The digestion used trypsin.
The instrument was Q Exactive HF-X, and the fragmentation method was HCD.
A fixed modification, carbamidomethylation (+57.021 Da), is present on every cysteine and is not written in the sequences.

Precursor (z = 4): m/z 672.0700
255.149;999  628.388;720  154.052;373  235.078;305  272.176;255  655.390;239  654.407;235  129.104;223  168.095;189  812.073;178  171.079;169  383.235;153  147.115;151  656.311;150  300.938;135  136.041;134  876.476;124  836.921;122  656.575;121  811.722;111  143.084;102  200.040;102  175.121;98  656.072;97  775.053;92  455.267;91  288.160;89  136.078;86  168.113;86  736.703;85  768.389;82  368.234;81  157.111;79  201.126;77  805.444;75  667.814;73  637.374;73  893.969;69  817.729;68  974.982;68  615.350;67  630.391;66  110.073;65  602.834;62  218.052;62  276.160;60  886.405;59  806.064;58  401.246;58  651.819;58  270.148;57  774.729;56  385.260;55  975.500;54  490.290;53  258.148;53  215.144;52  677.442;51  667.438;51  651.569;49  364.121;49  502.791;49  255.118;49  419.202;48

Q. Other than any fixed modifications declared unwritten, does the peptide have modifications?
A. Yes. What should be reported: oxidation on M2.

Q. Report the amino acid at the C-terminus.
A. It is lysine (K).

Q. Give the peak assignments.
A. y1 (147.12), y2 (276.16), y4 (490.29), y7 (805.44), y8 (876.48), y9^2+ (502.79), y11^2+ (602.83), y14^2+ (768.39), y15^2+ (836.92), y17^2+ (974.98), y20^3+ (736.70), y21^3+ (774.73), y22^3+ (817.73), b2 (235.08), b3 (364.12), y1-H2O (129.10), y2-H2O (258.15), b2-CH4SO (171.08), precursor-CH4SO^4+ (656.07), precursor-NH3^4+ (667.81), immonium H (110.07), immonium Y (136.08)

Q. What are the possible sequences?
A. SM(ox)ENGTTYLHTDDAEKADTVTLEK
ID confidence: 0.99

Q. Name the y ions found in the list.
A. y1, y2, y4, y7, y8, y9, y11, y14, y15, y17, y20, y21 and y22.

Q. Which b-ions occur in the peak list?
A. b2 and b3.

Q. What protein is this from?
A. Carbamoyl phosphate synthase large chain (carB, A0A1D2LXX8, Brochothrix thermosphacta), residues 399 to 422.

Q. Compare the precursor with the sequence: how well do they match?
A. The calculated value is m/z 672.0604, and the resulting error is +14.3 ppm.